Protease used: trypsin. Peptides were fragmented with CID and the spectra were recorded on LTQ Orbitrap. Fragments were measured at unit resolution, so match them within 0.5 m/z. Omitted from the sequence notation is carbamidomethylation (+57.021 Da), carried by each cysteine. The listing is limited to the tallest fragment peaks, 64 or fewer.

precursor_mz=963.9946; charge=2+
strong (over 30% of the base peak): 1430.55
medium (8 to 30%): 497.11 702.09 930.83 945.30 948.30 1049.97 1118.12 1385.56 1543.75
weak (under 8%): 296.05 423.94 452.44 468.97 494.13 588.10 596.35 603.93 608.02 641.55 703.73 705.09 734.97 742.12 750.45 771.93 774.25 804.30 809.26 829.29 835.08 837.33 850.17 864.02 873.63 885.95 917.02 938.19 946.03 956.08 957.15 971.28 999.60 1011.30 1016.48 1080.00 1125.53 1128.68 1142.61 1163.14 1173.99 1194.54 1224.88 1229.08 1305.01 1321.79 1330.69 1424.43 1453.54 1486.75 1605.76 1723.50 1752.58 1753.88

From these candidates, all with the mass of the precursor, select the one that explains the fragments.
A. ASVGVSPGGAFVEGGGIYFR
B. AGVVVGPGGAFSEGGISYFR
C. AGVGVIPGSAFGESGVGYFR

C (AGVGVIPGSAFGESGVGYFR). Count of matched b and y ions: 5 for A, 6 for B and 14 for C.

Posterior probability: 0.99
Labelled peaks: 971.28 y9, 1430.55 y14, 1543.75 y15, 497.11 b6, 809.26 b10, 1385.56 b16, 1605.76 b18, 1752.58 b19